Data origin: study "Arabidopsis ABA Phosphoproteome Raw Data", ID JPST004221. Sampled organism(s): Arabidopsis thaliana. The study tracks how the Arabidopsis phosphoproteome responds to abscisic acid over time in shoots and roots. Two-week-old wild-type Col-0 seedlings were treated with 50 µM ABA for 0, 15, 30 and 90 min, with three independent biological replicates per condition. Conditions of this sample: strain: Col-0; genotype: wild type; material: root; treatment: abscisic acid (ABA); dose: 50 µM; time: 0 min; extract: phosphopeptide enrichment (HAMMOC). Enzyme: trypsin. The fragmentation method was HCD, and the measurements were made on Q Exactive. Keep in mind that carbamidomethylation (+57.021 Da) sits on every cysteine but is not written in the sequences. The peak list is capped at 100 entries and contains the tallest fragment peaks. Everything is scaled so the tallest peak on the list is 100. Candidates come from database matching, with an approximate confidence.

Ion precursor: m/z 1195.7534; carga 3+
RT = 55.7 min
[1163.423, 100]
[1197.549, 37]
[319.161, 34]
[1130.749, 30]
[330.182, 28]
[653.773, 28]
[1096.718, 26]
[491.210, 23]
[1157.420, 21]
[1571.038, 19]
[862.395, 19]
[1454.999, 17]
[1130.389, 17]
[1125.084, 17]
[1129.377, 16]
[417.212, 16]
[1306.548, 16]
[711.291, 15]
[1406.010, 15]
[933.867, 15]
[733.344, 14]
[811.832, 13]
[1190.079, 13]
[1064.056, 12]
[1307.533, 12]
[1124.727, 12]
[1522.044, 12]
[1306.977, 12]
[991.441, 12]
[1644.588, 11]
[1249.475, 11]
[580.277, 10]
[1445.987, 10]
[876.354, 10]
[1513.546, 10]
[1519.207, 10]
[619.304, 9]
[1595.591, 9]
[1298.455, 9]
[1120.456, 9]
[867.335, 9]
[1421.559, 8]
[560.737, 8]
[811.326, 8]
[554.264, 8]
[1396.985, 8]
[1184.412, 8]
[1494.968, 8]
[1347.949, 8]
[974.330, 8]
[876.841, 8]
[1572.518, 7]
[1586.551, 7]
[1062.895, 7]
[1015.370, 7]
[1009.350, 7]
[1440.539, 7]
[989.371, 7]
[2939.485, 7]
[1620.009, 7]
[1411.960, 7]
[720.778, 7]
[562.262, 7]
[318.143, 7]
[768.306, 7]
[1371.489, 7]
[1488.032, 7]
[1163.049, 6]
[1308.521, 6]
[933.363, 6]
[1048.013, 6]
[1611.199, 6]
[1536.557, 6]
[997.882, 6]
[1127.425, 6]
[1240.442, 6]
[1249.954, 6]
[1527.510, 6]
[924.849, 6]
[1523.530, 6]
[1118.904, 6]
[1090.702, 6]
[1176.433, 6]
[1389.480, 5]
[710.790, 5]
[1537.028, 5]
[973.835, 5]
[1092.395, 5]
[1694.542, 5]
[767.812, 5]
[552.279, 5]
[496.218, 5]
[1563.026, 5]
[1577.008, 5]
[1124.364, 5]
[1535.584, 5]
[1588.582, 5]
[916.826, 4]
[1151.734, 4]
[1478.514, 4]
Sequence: VTFS(+79.97)YS(+79.97)EDEDEEEDESNNGEEEENKGDGDK
Match confidence: 0.60
Other candidates: VT(+79.97)FSYS(+79.97)EDEDEEEDESNNGEEEENKGDGDK (0.35)
The fragments leave the site open.
Source protein: At5g12410 (At5g12410, Q94CK1)
Residues: 84-113
Observed mass: 3584.238 Da
Assignments for the leading candidate: 319.161 -> y(3), 330.182 -> b(3)-18, 417.212 -> b(4)-98, 491.210 -> y(5), 496.218 -> y(9)^2, 560.737 -> y(10)^2, 580.277 -> b(5)-98, 619.304 -> y(6), 653.773 -> y(12)^2, 710.790 -> y(13)^2, 733.344 -> y(7), 767.812 -> y(14)^2, 811.326 -> y(15)^2, 811.832 -> y(15)^2 M+1, 862.395 -> y(8), 867.335 -> y(16)-17^2, 924.849 -> y(17)-17^2, 933.363 -> y(17)^2, 989.371 -> y(18)-17^2, 991.441 -> y(9), 997.882 -> y(18)^2, 1120.456 -> y(10), 1190.079 -> parent-17^3, 1240.442 -> y(22)-17^2, 1306.548 -> y(12), 1445.987 -> y(25)-17^2, 1527.510 -> y(26)-17^2